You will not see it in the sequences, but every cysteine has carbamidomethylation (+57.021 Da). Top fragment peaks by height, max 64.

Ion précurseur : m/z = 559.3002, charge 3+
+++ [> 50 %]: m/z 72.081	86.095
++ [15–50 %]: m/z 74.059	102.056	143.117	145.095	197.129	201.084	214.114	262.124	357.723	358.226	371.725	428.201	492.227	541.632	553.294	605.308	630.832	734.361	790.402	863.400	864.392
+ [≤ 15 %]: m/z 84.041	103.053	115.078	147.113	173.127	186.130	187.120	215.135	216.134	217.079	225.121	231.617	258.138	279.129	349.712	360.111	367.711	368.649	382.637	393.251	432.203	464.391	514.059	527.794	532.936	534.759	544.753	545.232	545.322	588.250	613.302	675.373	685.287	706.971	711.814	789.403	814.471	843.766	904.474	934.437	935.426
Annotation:
147.113 → y(1) +K
74.059 → y(1)^2
492.227 → y(4) +SEE
605.308 → y(5) +L
734.361 → y(6) +E
863.400 → y(7) +E
432.203 → y(7)^2
934.437 → y(8) +A
371.725 → b(6)^2
553.294 → precursor-H2O^3
86.095 → L/I immonium
First choice: K[Carbamyl]KLDLTAEELSEEK
Match probability: 15%
Alternative assignments: KK[Carbamyl]LDLTAEELSEEK [15%]; none of these [70%]
The doubt is over which residue is modified.
Precursor neutral mass: 1674.879 Da

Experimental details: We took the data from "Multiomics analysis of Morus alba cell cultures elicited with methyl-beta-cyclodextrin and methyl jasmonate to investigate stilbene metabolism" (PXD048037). Source organism: Morus alba. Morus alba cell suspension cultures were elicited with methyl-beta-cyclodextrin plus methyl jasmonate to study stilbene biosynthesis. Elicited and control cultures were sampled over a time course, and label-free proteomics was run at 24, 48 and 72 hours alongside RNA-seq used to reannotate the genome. Conditions of this sample: material: suspension culture cells; extract: total protein, phenol extraction, tryptic digest. Digestion protease: trypsin. The instrument in this experiment was 6550 iFunnel Q-TOF LC/MS; ions were fragmented by CID.